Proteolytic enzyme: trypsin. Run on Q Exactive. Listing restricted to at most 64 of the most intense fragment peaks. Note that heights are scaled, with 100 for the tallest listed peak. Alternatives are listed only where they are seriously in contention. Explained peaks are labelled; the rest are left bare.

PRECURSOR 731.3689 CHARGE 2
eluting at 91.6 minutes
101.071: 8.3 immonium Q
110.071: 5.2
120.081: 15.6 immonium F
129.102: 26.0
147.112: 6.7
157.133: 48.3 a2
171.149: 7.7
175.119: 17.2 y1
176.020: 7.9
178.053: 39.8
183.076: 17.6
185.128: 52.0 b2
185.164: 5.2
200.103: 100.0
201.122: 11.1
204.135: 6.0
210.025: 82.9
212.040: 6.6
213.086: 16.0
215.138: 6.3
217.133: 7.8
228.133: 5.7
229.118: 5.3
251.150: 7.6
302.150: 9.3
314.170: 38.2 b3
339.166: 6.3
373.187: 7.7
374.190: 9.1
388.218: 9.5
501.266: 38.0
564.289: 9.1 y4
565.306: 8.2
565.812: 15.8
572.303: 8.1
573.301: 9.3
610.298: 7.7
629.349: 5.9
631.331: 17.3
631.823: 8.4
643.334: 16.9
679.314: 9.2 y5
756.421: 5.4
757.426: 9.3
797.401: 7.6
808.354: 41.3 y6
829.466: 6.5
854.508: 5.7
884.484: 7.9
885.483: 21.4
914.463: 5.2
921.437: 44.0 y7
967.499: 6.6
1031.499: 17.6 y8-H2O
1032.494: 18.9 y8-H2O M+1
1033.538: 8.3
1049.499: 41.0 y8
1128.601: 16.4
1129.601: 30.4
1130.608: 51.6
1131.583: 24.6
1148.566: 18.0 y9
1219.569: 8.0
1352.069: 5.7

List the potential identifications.
ALEVQLEDNQFR
Certainty: high
Apparently also in the isolation window: AQMPFGAIAAPAGEK (2+), giving y1 147.112, b2 200.103, y5 501.266, y6 572.303, y8 756.421, y10 884.484, y12 1128.601